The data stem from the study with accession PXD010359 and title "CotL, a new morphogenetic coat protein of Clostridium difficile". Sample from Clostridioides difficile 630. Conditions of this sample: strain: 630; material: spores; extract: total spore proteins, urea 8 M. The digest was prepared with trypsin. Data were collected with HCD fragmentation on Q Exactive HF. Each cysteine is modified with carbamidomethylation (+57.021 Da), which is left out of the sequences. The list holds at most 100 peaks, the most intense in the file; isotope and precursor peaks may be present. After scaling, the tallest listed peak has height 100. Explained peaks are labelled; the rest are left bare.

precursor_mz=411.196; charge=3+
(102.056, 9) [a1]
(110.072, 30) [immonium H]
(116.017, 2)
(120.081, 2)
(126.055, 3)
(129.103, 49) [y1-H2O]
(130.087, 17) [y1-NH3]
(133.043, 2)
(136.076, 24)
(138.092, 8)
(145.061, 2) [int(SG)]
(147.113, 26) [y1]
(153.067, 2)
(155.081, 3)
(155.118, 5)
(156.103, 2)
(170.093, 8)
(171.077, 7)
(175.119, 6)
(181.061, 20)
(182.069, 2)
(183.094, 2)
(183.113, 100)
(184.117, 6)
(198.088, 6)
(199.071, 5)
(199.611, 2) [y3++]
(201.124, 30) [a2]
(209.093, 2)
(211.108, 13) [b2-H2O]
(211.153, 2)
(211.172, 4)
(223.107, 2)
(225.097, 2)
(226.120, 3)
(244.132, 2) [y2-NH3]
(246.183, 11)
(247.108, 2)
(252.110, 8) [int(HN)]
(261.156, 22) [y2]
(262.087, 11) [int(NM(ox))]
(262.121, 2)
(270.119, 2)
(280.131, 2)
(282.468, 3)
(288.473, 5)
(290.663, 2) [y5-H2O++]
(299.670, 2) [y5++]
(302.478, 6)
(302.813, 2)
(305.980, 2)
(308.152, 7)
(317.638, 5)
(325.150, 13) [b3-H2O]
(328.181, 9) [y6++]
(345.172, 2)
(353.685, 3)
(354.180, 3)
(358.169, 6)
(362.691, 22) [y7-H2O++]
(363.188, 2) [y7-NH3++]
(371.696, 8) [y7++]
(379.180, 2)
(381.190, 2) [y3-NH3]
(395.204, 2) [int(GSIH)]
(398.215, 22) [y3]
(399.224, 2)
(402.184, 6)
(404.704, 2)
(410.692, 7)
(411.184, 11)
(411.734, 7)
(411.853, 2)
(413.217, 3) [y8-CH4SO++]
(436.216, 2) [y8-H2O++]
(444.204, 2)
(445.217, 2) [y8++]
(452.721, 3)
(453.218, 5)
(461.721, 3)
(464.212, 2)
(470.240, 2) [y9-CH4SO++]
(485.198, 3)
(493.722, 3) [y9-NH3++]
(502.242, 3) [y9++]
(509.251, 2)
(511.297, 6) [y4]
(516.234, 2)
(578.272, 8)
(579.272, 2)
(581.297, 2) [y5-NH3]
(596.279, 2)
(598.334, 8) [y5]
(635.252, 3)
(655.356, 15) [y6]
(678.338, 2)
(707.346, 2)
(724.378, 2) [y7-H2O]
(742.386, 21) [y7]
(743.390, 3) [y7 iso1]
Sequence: EVNM(ox)SGSIHNK
Posterior probability: 0.99
Modified residues: oxidation on M4; Calculated monoisotopic mass: 1230.5663 Da; Explained intensity: 50%; Cleavages seen: 9 of 10; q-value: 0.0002; Source protein: endopeptidase La (CD630_05640, Q189A7); Protein's organism: Clostridioides difficile; Measured neutral mass: 1230.566 Da